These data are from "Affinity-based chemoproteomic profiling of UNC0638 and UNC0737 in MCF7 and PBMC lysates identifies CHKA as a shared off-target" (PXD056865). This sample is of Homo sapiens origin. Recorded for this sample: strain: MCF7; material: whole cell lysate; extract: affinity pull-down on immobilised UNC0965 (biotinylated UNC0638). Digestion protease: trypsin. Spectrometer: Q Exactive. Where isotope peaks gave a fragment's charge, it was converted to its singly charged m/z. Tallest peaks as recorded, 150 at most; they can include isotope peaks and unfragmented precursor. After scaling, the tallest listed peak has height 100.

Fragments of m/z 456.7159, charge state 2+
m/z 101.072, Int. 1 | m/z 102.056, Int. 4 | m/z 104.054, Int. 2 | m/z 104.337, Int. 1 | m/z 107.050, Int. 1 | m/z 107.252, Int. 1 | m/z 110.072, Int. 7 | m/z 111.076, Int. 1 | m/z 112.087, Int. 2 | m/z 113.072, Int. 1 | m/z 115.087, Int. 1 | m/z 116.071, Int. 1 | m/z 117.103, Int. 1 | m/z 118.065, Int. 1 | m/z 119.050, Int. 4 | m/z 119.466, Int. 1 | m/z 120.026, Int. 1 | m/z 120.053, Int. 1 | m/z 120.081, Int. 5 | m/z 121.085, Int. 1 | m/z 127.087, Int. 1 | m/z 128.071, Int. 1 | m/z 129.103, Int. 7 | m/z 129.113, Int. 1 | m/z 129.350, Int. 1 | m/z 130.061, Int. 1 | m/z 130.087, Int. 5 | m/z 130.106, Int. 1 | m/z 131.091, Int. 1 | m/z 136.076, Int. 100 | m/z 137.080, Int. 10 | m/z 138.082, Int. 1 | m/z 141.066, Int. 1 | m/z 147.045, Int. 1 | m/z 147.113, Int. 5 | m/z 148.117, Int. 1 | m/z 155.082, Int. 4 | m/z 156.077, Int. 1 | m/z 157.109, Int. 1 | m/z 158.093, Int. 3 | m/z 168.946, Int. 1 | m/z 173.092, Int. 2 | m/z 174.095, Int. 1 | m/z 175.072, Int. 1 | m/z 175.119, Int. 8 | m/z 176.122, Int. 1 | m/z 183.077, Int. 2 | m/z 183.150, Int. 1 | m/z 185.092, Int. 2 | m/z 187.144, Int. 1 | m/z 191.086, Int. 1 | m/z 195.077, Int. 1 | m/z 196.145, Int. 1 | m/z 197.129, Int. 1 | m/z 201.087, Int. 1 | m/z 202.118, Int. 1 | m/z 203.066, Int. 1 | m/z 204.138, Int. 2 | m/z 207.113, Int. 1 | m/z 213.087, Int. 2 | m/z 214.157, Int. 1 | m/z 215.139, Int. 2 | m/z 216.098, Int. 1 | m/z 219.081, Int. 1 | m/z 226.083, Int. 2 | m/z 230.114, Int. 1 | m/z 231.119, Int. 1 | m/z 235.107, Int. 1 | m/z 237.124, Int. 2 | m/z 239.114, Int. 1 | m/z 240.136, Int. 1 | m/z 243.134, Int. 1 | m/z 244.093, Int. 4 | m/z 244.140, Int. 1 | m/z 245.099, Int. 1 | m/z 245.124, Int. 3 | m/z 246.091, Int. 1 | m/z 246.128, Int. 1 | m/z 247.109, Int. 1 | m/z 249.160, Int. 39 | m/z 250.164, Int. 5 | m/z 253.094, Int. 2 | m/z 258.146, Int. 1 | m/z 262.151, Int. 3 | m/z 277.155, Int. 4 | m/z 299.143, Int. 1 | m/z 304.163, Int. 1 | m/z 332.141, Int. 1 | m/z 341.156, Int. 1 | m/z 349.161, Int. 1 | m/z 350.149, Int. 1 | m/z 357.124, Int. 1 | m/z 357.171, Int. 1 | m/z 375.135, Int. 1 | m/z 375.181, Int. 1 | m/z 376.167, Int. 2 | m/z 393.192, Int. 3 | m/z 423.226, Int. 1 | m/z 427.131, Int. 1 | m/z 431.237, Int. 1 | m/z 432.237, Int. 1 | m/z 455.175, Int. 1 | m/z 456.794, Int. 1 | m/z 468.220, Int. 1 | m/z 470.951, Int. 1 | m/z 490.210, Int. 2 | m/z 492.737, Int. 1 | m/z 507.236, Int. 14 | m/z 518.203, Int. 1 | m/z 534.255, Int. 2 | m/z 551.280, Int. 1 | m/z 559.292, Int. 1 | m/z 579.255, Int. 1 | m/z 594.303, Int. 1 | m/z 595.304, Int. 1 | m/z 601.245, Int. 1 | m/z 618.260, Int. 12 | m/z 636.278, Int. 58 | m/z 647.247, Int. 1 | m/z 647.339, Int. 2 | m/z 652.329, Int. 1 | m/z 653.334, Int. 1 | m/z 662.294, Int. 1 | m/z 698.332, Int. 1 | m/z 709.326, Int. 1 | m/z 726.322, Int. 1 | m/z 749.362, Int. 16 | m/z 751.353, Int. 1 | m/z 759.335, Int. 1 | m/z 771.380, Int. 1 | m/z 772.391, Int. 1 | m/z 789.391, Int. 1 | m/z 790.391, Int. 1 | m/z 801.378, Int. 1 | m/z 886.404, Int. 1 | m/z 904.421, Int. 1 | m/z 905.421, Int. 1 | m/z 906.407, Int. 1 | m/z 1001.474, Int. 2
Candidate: YIENMSR - near certain
Modifications: none; Precursor error: +0.2 ppm; Share of listed intensity explained: 72%; Bond coverage: 6 of 6; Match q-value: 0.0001; Protein match: PHD finger protein 6 (PHF6, Q8IWS0); Protein positions: 313-319; Protein's organism: Homo sapiens; Neutral mass: 911.417 Da
Ions assigned: 136.076 = imm(Y); 636.278 = y5+; 249.160 = a2+; 749.362 = y6+; 507.236 = y4+; 137.080 = imm(Y) 13C; 175.119 = y1+; 250.164 = a2+ 13C; 102.056 = imm(E); 277.155 = b2+; 244.093 = internal EN; 245.124 = y2-NH3+; 393.192 = y3+; 262.151 = y2+; 158.093 = y1-NH3+; 490.210 = y4-NH3+; 376.167 = y3-NH3+; 215.139 = internal IE-CO; 226.083 = internal EN-H2O; 112.087 = imm(R-NH3); 104.054 = imm(M); 243.134 = internal IE; 246.091 = internal NM; 244.140 = y2-H2O+; 375.135 = internal ENM; 357.124 = internal ENM-H2O; 245.099 = internal EN 13C; 219.081 = internal MS; 176.122 = y1+ 13C; 246.128 = y2-NH3+ 13C; 157.109 = y1-H2O+; 216.098 = internal EN-CO; 138.082 = imm(Y) 13C2; 191.086 = internal MS-CO; 375.181 = y6++; 129.113 = imm(R)